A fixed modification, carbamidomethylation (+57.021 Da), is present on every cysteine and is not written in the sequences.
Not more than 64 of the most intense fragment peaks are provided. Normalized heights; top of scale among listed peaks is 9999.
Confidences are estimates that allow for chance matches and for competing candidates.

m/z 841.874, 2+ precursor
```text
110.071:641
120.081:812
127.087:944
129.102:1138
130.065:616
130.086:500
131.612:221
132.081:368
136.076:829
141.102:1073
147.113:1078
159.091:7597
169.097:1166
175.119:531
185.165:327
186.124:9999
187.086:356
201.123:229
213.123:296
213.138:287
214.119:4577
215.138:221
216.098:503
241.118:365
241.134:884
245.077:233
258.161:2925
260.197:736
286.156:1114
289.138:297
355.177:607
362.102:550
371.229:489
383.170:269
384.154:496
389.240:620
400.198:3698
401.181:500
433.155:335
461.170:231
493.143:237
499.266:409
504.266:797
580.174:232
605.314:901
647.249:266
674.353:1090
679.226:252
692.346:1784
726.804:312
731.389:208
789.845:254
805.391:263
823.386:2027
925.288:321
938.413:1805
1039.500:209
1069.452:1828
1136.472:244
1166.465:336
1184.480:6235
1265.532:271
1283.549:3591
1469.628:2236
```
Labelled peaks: y1-H2O = 129.102, y1-NH3 = 130.086, y1 = 147.113, Imm-W = 159.091, a2 = 186.124, b2 = 214.119, DE internal = 245.077, VW-CO internal = 258.161, y2 = 260.197, VW internal = 286.156, DMD internal = 362.102, y3-H2O = 371.229, b3-NH3 = 383.170, y3 = 389.240, b3 = 400.198, WVD internal = 401.181, STDE internal = 433.155, VDMD internal = 461.170, DMDM internal = 493.143, b4 = 499.266, y4 = 504.266, y5 = 605.314, y6 = 692.346, y12-NH3(2+) = 726.804, y7 = 823.386, y8 = 938.413, y9 = 1069.452, y10-H2O = 1166.465, y10 = 1184.480, y11-H2O = 1265.532, y11 = 1283.549, y12 = 1469.628
Rank 1: NVWVDMDMSTDELK
ID confidence: 0.99
Modified residues: none | Theoretical neutral mass: 1681.7328 Da | Backbone bonds with an ion: 12 of 13 | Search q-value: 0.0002 | Measured neutral mass: 1681.733 Da | Cleavage: one end was not made by the enzyme | Residues whose order the peaks leave open: N1-V2

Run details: The proteins were cleaved with trypsin. Precursors were fragmented using HCD; instrument: Orbitrap Exploris 480.